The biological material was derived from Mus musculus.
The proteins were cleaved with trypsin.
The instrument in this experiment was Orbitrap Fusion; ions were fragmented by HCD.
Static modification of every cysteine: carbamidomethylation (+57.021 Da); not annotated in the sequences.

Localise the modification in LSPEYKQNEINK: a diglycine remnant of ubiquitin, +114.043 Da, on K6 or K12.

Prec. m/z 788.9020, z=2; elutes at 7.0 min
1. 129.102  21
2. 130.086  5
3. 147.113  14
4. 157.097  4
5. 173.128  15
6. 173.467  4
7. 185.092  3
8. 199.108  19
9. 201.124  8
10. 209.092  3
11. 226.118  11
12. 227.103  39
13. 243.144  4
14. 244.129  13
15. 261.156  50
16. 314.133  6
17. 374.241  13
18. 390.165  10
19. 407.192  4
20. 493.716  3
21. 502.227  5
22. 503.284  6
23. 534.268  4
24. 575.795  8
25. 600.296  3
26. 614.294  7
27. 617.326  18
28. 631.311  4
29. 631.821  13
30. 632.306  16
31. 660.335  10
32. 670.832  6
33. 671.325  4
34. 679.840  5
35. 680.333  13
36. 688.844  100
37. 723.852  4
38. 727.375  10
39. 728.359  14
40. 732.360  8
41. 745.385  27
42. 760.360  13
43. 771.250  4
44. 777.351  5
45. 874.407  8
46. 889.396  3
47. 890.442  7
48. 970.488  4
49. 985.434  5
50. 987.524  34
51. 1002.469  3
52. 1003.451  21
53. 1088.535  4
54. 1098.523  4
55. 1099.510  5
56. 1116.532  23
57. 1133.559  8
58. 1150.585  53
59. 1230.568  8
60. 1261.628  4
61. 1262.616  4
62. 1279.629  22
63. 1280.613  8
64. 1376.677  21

The fragment evidence, y1 at 147.113, y3 at 374.241 and y6 at 745.385, agrees with K6 but not with K12. The answer is K6, corresponding to LSPEYK(+114.04)QNEINK.

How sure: 0.99
Identified fragments:
147.113,y1
261.156,y2
374.241,y3
503.284,y4
617.326,y5
745.385,y6
987.524,y7
1150.585,y8
575.795,y8²⁺
1279.629,y9
1376.677,y10
688.844,y10²⁺
732.360,y11²⁺
201.124,b2
129.102,y1-H2O
130.086,y1-NH3
243.144,y2-H2O
244.129,y2-NH3
600.296,y5-NH3
727.375,y6-H2O
728.359,y6-NH3
970.488,y7-NH3
1133.559,y8-NH3
1261.628,y9-H2O
631.311,y9-H2O²⁺
679.840,y10-H2O²⁺
680.333,y10-NH3²⁺
723.852,y11-NH3²⁺
173.128,a2
157.097,int(SP-CO)
185.092,int(SP)
199.108,int(PE-CO)
209.092,int(PE-H2O)
227.103,int(PE)
314.133,int(SPE)
390.165,int(PEY)
534.268,int(YK(+114.04)Q)
614.294,int(K(+114.04)QNE)
632.306,int(PEYK(+114.04))
760.360,int(PEYK(+114.04)Q)
874.407,int(PEYK(+114.04)QN)